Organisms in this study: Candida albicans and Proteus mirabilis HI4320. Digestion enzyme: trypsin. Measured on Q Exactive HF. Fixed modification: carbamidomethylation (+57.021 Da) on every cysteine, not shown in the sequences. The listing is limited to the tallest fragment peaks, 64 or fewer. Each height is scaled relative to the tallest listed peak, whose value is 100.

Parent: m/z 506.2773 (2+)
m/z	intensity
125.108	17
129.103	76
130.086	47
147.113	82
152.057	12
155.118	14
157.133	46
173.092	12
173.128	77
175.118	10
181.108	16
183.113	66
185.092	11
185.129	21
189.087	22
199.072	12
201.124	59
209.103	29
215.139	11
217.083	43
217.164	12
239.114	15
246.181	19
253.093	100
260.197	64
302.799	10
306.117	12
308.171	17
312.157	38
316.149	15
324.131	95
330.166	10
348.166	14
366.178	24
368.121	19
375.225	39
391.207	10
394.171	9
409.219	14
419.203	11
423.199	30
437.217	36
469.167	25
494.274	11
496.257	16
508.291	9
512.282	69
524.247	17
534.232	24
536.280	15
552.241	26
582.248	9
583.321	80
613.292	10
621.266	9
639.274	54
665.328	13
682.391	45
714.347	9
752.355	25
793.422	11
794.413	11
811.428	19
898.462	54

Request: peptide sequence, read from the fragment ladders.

The precursor ion (m/z 506.2773, charge 2+) has a neutral mass of 1010.540 Da.

y ions: C-terminus first, starting mass water plus a proton (19.018):
y1 147.113: +128.095 = K
y2 260.197: +113.084 = L/I
y3 375.225: +115.028 = D
y4 512.282: +137.057 = H
y5 583.321: +71.039 = A
y6 682.391: +99.070 = V
y7 811.428: +129.037 = E
y8 898.462: +87.034 = S
The gap from the last y ion to the whole peptide (MH+) is 113.09, which corresponds to L/I

b ladder (N-terminus first), start = proton (1.007):
b2 201.124: +200.117 = a gap consistent with L/I + S, or T + V
b3 330.166: +129.042 = E
b? 752.355: +422.189 = unidentified residues
From the final b ion to the whole peptide (MH+ minus water): 241.18 = a gap consistent with K + L/I

The peptide in the match is LSEVAHDLK, at 1010.540 Da by calculation. The steps do not tell L from I, so the letters chosen there are not shown by the ladders.

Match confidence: firm
Assigned peaks:
y1-H2O	129.103
y1-NH3	130.086
y1	147.113
a2	173.128
int. AH-CO	181.108
b2-H2O	183.113
int. SE-CO	189.087
int. SE-H2O	199.072
b2	201.124
int. AH	209.103
int. SE	217.083
int. HD	253.093
y2	260.197
int. VAH	308.171
b3-H2O	312.157
int. SEV	316.149
int. AHD	324.131
b3	330.166
int. HDL	366.178
y3	375.225
int. VAHD	423.199
int. EVAH	437.217
y4-H2O	494.274
y4	512.282
y5	583.321
y6	682.391
b7	752.355
y7-H2O	793.422
y7-NH3	794.413
y7	811.428
y8	898.462